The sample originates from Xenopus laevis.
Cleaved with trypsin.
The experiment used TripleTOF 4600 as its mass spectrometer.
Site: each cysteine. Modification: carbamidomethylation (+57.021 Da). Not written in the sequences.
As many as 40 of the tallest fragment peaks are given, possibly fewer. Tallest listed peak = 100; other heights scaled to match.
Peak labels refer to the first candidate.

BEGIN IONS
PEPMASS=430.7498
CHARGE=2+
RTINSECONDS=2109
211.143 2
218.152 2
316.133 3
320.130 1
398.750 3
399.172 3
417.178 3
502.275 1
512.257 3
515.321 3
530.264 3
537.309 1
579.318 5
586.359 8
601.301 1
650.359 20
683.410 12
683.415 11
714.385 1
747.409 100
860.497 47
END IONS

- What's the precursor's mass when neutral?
  859.485 Da = 2 × (m/z − 1.00728).

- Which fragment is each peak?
  218.152,y(2)+
579.318,y(5)+
650.359,y(6)+
747.409,y(7)+
211.143,b(2)+
530.264,b(5)+
714.385,b(7)+
515.321,y(5)-CH4SO+
586.359,y(6)-CH4SO+
683.410,y(7)-CH4SO+
512.257,b(5)-H2O+
398.750,p-CH4SO++
860.497,p+
316.133,internal-PAM(ox)
320.130,internal-AM(ox)T
417.178,internal-PAM(ox)T
601.301,internal-PAM(ox)TIA

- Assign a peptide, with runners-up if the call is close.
  IPAM(ox)TIAK (confidence 0.99)